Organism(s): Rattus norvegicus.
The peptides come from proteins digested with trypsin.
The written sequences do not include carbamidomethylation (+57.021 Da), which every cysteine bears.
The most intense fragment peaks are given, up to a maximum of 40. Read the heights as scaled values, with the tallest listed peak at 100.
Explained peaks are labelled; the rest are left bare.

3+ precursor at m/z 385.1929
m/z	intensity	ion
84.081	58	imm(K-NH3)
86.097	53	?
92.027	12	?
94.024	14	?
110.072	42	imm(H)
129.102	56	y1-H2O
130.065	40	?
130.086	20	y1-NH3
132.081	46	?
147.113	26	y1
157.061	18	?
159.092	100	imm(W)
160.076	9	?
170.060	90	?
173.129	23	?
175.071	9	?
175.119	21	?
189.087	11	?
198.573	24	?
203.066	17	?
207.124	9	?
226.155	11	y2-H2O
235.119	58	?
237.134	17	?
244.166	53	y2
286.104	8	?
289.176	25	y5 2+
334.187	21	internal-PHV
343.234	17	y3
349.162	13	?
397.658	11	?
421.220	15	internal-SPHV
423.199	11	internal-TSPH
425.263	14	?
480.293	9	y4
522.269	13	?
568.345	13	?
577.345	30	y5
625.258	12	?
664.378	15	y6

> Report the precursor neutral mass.
Using (m/z − 1.00728) × 3, the mass is 1152.557 Da.

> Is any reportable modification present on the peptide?
No.

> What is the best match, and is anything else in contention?
WSDTSPHVPK
Confidence in the match: 99%

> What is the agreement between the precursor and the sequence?
Calculated m/z: 385.1927; error: +0.4 ppm.

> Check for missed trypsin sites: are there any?
None were missed.

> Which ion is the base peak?
The peak at m/z 159.092 is imm(W): the immonium ion of tryptophan.